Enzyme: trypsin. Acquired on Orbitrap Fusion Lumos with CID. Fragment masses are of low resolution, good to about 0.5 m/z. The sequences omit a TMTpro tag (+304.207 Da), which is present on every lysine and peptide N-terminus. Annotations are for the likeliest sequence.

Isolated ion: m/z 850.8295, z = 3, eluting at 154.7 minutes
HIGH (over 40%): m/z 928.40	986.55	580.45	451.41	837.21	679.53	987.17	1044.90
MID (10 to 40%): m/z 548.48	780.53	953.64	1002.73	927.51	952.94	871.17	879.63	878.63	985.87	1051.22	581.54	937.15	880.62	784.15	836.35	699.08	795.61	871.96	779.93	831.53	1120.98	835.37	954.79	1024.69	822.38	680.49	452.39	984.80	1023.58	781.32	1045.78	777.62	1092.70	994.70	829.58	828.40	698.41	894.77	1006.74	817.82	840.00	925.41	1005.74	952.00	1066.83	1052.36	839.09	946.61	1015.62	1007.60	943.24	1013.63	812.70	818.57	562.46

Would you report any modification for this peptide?
The answer is no.

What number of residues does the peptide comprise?
16 residues.

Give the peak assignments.
y1 = 451.41, y2 = 580.45, y3 = 679.53, y5 = 879.63, y12++ = 878.63, b4 = 795.61, b6 = 1005.74, b9++ = 698.41, b10++ = 779.93, b14++ = 986.55, y2-H2O = 562.46, b4-H2O = 777.62, y1 iso1 = 452.39, y2 iso1 = 581.54, y3 iso1 = 680.49

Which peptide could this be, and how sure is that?
1. LIYTPIFNEYISLVEK [very strong]

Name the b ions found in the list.
b4, b6, b9, b10 and b14.